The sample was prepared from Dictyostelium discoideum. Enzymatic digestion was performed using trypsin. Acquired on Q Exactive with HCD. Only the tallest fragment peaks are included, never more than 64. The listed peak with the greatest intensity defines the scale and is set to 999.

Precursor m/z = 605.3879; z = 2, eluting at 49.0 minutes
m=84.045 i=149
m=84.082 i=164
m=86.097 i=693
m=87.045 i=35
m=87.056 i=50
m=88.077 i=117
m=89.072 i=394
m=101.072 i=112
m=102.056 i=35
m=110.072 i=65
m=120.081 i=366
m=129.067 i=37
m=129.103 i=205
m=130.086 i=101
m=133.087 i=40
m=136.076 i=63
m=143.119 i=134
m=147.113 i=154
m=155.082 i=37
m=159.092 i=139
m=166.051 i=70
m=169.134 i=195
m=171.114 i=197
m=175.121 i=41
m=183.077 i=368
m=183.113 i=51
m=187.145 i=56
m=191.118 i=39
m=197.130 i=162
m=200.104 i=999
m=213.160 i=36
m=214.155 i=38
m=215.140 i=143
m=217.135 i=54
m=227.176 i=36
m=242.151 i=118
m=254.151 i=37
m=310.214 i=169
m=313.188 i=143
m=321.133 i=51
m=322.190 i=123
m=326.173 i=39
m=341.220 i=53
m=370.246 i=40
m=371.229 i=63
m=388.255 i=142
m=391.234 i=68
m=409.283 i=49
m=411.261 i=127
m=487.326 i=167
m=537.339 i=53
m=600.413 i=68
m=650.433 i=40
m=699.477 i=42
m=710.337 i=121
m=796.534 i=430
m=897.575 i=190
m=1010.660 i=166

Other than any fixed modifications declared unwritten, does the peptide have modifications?
Nope.

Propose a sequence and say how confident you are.
AQITPVLVQLK, high, 99%

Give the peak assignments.
y(1) 147.11; y(3) 388.26; y(4) 487.33; y(5) 600.41; y(6) 699.48; y(7) 796.53; y(8) 897.58; y(9) 1010.66; b(2) 200.10; b(3) 313.19; y(1)-H2O 129.10; y(1)-NH3 130.09; y(3)-H2O 370.25; y(3)-NH3 371.23; b(2)-NH3 183.08; int. PV-CO 169.13; int. IT-CO 187.15; int. PV 197.13; int. VL 213.16; int. QI-CO 214.16; int. IT 215.14; int. QI 242.15; int. PVL 310.21; int. LVQ 341.22; int. PVLV 409.28; int. ITPV 411.26; int. PVLVQ 537.34; immonium Q-NH3 84.05; immonium K-NH3 84.08; immonium L/I 86.10; immonium Q 101.07